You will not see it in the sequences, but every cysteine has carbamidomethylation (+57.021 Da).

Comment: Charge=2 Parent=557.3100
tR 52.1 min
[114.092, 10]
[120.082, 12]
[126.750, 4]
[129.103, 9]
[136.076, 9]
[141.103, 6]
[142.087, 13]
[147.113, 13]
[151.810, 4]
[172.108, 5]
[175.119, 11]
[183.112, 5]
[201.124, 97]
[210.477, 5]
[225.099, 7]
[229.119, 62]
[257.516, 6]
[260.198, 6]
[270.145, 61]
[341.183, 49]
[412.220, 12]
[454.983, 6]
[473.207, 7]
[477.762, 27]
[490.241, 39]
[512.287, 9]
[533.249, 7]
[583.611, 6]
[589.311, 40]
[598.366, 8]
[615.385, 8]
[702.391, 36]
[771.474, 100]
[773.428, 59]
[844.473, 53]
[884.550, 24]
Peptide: [+42.0106]-VQAALVWER
Confidence in the match: very likely
Formula: C51H80N14O14
Calculated monoisotopic mass: 1112.5978 Da
Precursor mass error: +6.8 ppm
Share of listed intensity explained: 49%
Source protein: Reticulophagy regulator 3 (RETREG3, Q86VR2)
Organism: Homo sapiens
Neutral mass: 1112.605 Da
Fragment annotation:
114.092 → a1
142.087 → b1
175.119 → y1
270.145 → b2
341.183 → b3
412.220 → b4
477.762 → y8-H2O^2
490.241 → y3
589.311 → y4
702.391 → y5
773.428 → y6
844.473 → y7

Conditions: The sample originates from Homo sapiens. The protease here was trypsin. Fragmentation | HCD.